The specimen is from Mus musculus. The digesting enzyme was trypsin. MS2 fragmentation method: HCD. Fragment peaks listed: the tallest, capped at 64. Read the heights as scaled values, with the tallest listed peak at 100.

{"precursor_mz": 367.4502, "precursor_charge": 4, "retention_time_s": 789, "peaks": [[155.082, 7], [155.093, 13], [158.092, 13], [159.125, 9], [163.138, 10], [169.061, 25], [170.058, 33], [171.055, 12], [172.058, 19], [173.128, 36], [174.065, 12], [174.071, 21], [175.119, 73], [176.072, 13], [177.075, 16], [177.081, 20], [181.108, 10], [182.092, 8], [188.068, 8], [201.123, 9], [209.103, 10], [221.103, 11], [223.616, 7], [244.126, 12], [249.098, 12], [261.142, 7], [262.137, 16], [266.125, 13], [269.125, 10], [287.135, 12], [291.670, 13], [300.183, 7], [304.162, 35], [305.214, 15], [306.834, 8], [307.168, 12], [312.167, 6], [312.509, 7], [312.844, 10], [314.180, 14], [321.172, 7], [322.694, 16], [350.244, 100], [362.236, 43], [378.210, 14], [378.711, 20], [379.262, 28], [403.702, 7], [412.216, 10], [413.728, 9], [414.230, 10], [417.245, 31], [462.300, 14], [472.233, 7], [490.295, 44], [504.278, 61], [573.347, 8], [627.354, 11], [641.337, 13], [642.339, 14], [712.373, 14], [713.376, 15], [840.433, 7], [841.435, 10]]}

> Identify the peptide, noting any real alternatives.
  [TMTpro]-GQHQAHSLER	0.99

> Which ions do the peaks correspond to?
| m/z | ion |
|---|---|
| 158.09 | y1-NH3 |
| 175.12 | y1 |
| 244.13 | y4-NH3++ |
| 287.14 | y2-NH3 |
| 304.16 | y2 |
| 305.21 | cleaved tag |
| 312.17 | y5-H2O++ |
| 314.18 | b3++ |
| 321.17 | y5++ |
| 362.24 | b1 |
| 378.21 | b4++ |
| 413.73 | b5++ |
| 417.25 | y3 |
| 462.30 | a2 |
| 490.30 | b2 |
| 504.28 | y4 |
| 627.35 | b3 |
| 641.34 | y5 |
| 712.37 | y6 |
| 840.43 | y7 |

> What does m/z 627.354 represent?
m/z 627.354 is assigned as b3, that is, the first 3 residues (GQH), charge 1+.

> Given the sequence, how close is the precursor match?
Compared with the calculated m/z (367.4500), the error amounts to +0.4 ppm.

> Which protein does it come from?
Myelin proteolipid protein (Plp1, P60202), residues 128 to 137.

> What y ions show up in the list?
y1, y2, y3, y4, y5, y6 and y7.